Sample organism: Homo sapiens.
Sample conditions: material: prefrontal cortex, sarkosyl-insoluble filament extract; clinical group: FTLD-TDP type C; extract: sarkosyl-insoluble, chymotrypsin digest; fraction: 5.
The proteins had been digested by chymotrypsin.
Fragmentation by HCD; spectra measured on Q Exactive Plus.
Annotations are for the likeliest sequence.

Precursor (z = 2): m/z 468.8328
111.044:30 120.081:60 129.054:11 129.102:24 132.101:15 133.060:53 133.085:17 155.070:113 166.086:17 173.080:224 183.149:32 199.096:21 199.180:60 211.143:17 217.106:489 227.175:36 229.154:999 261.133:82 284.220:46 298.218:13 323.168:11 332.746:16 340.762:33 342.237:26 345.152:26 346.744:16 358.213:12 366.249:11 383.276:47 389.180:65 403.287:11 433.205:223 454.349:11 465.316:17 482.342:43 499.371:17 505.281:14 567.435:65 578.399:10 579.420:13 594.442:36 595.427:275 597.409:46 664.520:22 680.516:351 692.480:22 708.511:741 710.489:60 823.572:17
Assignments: y1 (132.101), y2 (229.154), y3 (342.237), y6 (710.489), y7 (823.572), b2 (227.175), b3 (383.276), b4 (482.342), b5 (595.427), b5++ (298.218), b6 (708.511), b7++ (403.287), y2-H2O (211.143), b3-NH3 (366.249), b4-NH3 (465.316), b5-NH3 (578.399), a2 (199.180), a4 (454.349), a5 (567.435), a6 (680.516)
Putative peptide: LIRVLLPL, probability 0.99
Share of listed intensity explained: 61% | Bond coverage: 7 of 7 | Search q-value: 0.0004 | Protein: Serine/threonine-protein phosphatase 2A 56 kDa regulatory subunit delta isoform (PPP2R5D, Q14738) | Protein positions: 323-330 | Taxon: Homo sapiens | Residues the ladder does not order: none